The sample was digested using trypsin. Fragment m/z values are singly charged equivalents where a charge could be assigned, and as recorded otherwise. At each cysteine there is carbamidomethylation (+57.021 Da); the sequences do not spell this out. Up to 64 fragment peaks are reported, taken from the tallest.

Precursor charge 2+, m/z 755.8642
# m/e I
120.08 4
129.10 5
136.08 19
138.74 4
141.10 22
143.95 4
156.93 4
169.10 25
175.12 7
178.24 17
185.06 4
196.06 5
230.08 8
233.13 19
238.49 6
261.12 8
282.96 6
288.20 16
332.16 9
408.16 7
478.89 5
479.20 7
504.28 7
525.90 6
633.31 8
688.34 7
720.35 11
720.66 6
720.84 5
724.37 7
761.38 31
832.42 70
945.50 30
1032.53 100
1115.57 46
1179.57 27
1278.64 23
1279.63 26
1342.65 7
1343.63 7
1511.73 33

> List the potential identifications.
APYM[+15.9949]SLAQESELR
Confidence in the match: 99%
Close rivals: none found

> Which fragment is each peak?
y1 at 175.12, y2 at 288.20, y4 at 504.28, y6 at 761.38, y7 at 832.42, y8 at 945.50, y9 at 1032.53, y10 at 1179.57, y11 at 1342.65, y12^2+ at 720.35, b2 at 169.10, b3 at 332.16, b4 at 479.20, y10-CH4SO at 1115.57, y11-CH4SO at 1278.64, a2 at 141.10, int(PY-CO) at 233.13, int(PY) at 261.12, int(PYM[+15.9949]) at 408.16, immonium Y at 136.08